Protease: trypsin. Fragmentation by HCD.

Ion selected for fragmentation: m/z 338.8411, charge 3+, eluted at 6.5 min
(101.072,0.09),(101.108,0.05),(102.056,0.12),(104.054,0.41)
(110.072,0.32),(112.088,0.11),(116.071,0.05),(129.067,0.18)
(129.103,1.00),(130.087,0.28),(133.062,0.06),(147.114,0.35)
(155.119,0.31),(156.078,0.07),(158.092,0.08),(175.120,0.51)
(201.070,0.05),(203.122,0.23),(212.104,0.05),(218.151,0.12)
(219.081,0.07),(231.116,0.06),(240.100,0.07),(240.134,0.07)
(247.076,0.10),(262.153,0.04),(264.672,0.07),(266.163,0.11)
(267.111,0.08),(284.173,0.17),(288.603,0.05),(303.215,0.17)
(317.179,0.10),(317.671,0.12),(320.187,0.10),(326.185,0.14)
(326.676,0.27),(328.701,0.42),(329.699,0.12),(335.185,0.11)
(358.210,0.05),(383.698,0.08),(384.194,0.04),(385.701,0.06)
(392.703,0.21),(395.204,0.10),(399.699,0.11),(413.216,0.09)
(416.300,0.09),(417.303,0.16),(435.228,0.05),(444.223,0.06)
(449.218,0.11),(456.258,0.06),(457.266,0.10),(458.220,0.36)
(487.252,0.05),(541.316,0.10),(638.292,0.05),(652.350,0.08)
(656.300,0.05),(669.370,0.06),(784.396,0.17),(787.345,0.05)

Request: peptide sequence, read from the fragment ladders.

The precursor's neutral mass is 1013.501 Da, given m/z 338.8411 and charge 3+.

y fragments, read from the C-terminus, starting with one water and one proton (19.018):
y1 147.114: +128.096 = K
y2 284.173: +137.059 = H
y3 413.216: +129.043 = E
y4 541.316: +128.100 = K
y5 669.370: +128.054 = Q
y6 784.396: +115.026 = D
What remains between the final y ion and the whole peptide (MH+)? 230.11 = a gap that may be M + V (this step gives no order)

From these steps alone: {230.11}DQKEHK.

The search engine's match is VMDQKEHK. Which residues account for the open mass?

The gap of 230.11 is VM, calculated 230.109.
Calculated mass 1013.496 Da; observed 1013.501 Da.

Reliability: very strong, 99%
Matched peaks:
101.072 → Q immonium
101.108 → K immonium
102.056 → E immonium
104.054 → M immonium
110.072 → H immonium
129.103 → y1-H2O
130.087 → y1-NH3
147.114 → y1
203.122 → a2
219.081 → int(MD-CO)
231.116 → b2
247.076 → int(MD)
262.153 → y4-H2O²⁺
266.163 → y2-H2O
267.111 → int(EH)
284.173 → y2
326.185 → y5-H2O²⁺
326.676 → y5-NH3²⁺
335.185 → y5²⁺
383.698 → y6-H2O²⁺
384.194 → y6-NH3²⁺
392.703 → y6²⁺
395.204 → y3-H2O
413.216 → y3
449.218 → y7-H2O²⁺
458.220 → y7²⁺
541.316 → y4
652.350 → y5-NH3
669.370 → y5
784.396 → y6